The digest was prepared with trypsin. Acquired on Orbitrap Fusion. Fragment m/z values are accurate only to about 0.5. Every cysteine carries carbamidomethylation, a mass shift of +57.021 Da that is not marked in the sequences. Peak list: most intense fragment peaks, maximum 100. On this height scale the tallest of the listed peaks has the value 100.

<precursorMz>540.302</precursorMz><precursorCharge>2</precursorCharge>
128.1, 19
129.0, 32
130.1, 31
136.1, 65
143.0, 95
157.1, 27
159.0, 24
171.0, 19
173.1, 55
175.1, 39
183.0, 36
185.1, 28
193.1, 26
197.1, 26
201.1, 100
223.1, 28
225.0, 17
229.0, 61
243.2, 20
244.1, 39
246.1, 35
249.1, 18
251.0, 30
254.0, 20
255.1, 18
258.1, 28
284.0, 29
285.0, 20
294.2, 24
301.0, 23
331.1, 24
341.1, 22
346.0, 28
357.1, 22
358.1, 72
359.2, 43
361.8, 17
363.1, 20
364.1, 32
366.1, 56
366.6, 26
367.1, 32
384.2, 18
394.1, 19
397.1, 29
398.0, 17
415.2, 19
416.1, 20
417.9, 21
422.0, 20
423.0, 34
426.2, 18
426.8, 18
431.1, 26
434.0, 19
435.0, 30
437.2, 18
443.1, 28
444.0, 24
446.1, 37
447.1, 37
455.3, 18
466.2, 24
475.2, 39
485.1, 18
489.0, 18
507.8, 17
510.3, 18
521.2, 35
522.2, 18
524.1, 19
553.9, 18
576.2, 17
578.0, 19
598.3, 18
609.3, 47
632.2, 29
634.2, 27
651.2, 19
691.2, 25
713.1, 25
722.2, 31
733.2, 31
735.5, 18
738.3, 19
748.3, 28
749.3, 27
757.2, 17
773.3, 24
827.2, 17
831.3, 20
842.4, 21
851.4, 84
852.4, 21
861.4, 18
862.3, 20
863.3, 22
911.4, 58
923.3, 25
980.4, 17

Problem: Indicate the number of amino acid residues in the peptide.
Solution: 9 residues.

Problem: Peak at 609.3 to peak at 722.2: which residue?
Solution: The gap is 112.9, which matches leucine or isoleucine (L/I), residue mass 113.1.

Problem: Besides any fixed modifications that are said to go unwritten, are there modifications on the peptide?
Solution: No, none to report.

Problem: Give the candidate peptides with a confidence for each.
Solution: VEELSYIVK, 0.99

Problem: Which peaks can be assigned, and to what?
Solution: 129.0 [y1-H2O] | 136.1 [immonium Y] | 201.1 [a2] | 229.0 [b2] | 246.1 [y2] | 358.1 [b3] | 361.8 [y6 2+] | 426.2 [y7 2+] | 522.2 [y4] | 609.3 [y5] | 722.2 [y6] | 851.4 [y7] | 852.4 [y7 isotope] | 980.4 [y8]